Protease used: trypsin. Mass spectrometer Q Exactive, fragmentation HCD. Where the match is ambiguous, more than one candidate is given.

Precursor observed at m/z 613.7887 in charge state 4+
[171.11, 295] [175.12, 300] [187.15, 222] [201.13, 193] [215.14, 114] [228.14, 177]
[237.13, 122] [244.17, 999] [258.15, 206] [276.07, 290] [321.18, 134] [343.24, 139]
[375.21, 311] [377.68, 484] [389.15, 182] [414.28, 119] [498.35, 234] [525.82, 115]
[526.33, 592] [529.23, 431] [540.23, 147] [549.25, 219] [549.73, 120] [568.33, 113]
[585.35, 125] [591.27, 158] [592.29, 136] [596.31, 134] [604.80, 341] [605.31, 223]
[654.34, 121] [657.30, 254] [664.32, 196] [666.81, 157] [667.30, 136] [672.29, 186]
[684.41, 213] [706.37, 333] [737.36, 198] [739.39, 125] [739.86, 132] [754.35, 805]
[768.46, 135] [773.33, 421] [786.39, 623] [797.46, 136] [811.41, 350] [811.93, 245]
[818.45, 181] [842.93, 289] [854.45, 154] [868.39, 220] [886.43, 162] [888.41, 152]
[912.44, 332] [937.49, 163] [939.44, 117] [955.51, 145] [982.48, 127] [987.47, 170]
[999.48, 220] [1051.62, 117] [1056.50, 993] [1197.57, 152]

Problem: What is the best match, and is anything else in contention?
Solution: C[Carbamidomethyl]DLC[Carbamidomethyl]KPGFTGLTYANPQGC[Carbamidomethyl]HR
Match confidence: near certain
Alternatives: none found

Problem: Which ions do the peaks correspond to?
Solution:
mz,ion
754.35,y6
377.68,y6++
529.23,y4
175.12,y1
276.07,b2
657.30,y5
868.39,y7
389.15,b3
666.81,b12-H2O++
888.41,y16++
540.23,b9++
667.30,b12-NH3++
939.44,y8

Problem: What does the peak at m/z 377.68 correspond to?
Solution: The peak at m/z 377.68 is the ion y6++, which here means the last 6 residues (PQGCHR), charge 2+.